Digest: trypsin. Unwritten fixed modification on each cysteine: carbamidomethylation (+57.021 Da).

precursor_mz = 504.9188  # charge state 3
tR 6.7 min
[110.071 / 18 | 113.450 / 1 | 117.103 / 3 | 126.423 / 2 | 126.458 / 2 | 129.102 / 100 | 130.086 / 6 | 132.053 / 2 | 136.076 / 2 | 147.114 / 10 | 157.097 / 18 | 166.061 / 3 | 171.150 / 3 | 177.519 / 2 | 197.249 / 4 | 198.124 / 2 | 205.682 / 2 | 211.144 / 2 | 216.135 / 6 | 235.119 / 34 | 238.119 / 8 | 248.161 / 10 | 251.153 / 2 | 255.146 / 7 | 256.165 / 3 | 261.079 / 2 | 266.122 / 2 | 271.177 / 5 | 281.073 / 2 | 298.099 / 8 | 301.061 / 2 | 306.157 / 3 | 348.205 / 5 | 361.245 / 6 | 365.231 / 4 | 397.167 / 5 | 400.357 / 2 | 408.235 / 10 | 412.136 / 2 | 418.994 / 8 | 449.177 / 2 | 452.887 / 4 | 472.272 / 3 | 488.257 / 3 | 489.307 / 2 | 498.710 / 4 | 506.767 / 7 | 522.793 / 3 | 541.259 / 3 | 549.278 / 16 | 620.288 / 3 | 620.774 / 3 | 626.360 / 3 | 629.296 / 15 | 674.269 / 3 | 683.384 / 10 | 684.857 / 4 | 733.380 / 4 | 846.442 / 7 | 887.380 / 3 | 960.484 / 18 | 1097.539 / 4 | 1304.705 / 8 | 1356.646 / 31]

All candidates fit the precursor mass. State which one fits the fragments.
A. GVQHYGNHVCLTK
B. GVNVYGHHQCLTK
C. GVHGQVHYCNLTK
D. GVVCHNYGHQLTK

Answer: D, GVVCHNYGHQLTK. Matched fragment ions of the b and y series: 5 for A, 5 for B, 5 for C and 15 for D.

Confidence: very high
Peak annotations: 129.102 -> a(2); 1356.646 -> y(11); 960.484 -> y(8); 157.097 -> b(2); 110.071 -> immonium H; 549.278 -> y(9)++; 629.296 -> y(10)++; 683.384 -> y(6); 147.114 -> y(1); 248.161 -> y(2); 298.099 -> internal-CH; 846.442 -> y(7); 361.245 -> y(3); 130.086 -> y(1)-NH3; 397.167 -> internal-VCH; 1097.539 -> y(9); 452.887 -> y(11)+++; 626.360 -> y(5); 472.272 -> y(4)-NH3; 887.380 -> b(8); 256.165 -> b(3); 620.774 -> y(10)-NH3++; 620.288 -> y(10)-H2O++; 489.307 -> y(4); 136.076 -> immonium Y